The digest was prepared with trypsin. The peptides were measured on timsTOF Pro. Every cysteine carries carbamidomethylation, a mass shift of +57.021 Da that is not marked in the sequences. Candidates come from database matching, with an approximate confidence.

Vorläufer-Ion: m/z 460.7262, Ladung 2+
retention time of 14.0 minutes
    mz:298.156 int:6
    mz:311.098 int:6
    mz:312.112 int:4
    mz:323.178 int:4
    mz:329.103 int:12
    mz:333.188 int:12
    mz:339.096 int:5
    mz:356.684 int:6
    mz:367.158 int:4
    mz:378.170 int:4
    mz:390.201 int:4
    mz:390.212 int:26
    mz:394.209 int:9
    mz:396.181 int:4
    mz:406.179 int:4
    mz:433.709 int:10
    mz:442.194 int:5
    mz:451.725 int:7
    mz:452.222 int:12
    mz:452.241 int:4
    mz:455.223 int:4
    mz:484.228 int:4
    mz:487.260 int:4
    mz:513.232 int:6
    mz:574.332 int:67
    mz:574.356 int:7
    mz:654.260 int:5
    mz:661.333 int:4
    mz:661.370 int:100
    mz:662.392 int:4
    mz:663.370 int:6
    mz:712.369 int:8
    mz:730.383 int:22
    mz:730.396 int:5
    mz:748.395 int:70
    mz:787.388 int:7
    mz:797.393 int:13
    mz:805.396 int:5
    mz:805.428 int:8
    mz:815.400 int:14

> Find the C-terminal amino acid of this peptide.
Lysine (K).

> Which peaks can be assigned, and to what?
329.103: b4-H2O, 333.188: y2, 390.212: y3, 394.209: y8-H2O 2+, 442.194: b5-H2O, 451.725: prec-H2O 2+, 452.222: prec-NH3 2+, 513.232: b6-H2O, 574.332: y5, 661.370: y6, 730.383: y7-H2O, 748.395: y7, 805.428: y8

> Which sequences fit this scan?
DGSSIAGWK 0.99

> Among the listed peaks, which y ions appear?
y2, y3, y5, y6, y7 and y8.

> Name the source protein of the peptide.
Glutamine synthetase (glnA, A0A290MIA0), residues 52 to 60.

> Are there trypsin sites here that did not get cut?
Count: 0.

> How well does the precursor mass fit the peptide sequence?
-2.3 ppm, based on a calculated m/z of 460.7272.